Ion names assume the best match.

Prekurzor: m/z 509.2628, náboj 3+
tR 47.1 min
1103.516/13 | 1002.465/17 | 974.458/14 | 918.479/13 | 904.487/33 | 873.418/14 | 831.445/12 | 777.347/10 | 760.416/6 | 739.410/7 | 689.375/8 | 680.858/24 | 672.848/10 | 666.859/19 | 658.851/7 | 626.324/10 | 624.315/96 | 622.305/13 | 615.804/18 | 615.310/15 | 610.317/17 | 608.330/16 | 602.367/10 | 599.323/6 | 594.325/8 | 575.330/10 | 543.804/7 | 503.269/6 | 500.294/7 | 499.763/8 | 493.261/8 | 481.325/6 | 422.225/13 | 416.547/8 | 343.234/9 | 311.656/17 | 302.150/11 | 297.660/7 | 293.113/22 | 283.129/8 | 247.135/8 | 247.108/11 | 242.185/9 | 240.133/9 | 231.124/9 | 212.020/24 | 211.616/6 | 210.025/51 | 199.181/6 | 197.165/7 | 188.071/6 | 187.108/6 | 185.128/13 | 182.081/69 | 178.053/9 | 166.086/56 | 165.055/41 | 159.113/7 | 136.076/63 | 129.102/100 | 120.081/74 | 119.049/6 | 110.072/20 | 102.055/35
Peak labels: 120.081 -> imm F | 182.081 -> y1 | 136.076 -> imm Y | 102.055 -> imm E | 293.113 -> y2-H2O | 608.330 -> b12^2 | 672.848 -> b13^2 | 343.234 -> b3 | 242.185 -> b2 | 500.294 -> b10^2 | 543.804 -> b11^2 | 599.323 -> b12-H2O^2
Candidates, best first:
1) KITPGARGAFSEEY [85%]
Modified residues: none
Calculated mass: 1524.7573 Da
Intensity explained: 27%
Precursor neutral mass: 1524.767 Da
Order not fixed by the main ion series: K1-I2, P4-F10

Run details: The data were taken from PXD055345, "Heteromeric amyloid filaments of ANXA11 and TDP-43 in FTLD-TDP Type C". Material from Homo sapiens was analysed. Experimental condition: material: prefrontal cortex, sarkosyl-insoluble filament extract; clinical group: FTLD-TDP type C; extract: sarkosyl-insoluble, chymotrypsin digest; fraction: 3. Enzyme used for proteolysis: chymotrypsin. The measurements used Q Exactive Plus as the mass spectrometer and HCD for fragmentation.